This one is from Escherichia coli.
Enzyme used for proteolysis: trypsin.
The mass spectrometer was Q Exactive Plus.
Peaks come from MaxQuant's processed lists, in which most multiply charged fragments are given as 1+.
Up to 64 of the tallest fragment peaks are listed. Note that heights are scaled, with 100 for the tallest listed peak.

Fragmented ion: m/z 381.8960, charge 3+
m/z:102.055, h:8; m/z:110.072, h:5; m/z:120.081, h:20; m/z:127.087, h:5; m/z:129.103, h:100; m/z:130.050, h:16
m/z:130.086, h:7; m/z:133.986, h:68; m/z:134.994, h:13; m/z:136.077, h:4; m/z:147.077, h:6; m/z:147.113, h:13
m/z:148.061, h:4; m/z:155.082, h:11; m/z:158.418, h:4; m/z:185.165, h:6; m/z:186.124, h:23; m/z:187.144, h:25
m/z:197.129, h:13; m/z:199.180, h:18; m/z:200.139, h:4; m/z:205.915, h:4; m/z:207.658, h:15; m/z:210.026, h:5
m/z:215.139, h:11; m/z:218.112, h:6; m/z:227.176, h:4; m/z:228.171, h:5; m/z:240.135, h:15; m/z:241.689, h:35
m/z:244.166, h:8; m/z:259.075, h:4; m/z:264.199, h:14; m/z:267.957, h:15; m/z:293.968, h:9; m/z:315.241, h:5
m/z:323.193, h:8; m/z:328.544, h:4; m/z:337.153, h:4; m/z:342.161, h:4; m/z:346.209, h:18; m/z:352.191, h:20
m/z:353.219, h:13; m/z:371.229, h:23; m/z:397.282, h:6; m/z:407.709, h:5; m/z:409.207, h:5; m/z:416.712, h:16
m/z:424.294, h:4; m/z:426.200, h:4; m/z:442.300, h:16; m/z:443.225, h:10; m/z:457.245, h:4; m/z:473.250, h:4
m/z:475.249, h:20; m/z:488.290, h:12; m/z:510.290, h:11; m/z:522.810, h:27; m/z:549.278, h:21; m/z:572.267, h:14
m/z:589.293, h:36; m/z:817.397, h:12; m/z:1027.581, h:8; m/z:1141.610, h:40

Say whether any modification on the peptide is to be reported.
No, nothing to report.

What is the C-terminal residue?
Residue: alanine (A).

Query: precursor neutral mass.
Result 1142.666 Da; calc: (m/z − 1.00728) × 3.

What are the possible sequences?
  VKTLLNEKAGA (prob. 0.99)

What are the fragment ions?
589.293 y(6), 522.810 y(10)^2+, 475.249 y(5), 346.209 y(4), 442.300 b(4), 572.267 y(6)-NH3, 102.055 immonium E, 1027.581 y(10)-NH3, 147.077 y(2), 218.112 y(3), 228.171 b(2), 457.245 y(5)-H2O, 424.294 b(4)-H2O

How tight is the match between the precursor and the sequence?
theoretical_mz=381.8959; error=+0.2 ppm.

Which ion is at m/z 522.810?
The peak at m/z 522.810 is y(10)^2+: the last 10 residues (KTLLNEKAGA), charge 2+.

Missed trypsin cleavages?
n = 2; after K2 and K8.